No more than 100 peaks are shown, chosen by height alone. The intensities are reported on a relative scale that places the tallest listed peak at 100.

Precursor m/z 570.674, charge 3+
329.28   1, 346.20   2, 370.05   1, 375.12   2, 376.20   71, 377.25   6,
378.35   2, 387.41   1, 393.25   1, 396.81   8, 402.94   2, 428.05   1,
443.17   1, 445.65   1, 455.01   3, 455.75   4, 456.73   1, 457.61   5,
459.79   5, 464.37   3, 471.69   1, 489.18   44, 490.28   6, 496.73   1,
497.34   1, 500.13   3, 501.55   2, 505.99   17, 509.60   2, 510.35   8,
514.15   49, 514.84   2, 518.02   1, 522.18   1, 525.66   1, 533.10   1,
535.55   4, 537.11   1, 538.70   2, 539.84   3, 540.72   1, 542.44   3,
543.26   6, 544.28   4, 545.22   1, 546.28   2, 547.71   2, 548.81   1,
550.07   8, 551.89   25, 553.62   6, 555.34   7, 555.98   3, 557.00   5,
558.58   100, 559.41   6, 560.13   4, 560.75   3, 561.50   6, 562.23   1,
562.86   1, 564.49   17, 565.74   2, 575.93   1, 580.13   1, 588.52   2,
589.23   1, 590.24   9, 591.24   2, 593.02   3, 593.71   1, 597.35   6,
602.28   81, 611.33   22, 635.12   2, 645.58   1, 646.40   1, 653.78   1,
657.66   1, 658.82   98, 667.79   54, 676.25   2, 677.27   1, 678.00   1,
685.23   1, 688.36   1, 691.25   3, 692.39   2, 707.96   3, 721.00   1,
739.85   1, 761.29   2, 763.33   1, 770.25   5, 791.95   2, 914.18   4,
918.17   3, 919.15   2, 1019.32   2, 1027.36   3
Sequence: (tmt)-VSYEPITTTLK(tmt) (near certain)
PTMs: a TMT 6/10/11-plex tag on the N-terminus and a TMT 6/10/11-plex tag on K11
Theoretical neutral mass: 1709.0017 Da
Intensity explained: 56%
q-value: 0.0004
Observed mass: 1709.000 Da
Stretches of unproven order: V1-I6
Fragment annotation: y1 (376.20), y1 13C (377.25), y5 2+ (396.81), y2 (489.18), y2 13C (490.28), b7 2+ (510.35), b8-H2O 2+ (551.89), parent-H2O 3+ (564.49), y3 (590.24), y3 13C (591.24), b9-H2O 2+ (602.28), b9 2+ (611.33), b10-H2O 2+ (658.82), b10 2+ (667.79)

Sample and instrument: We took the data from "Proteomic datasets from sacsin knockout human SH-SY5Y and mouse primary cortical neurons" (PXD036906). Organism: Mus musculus. Protease for the digest: trypsin. Fragmentation was carried out by CID. The fragment scans are low resolution (about ±0.5 m/z).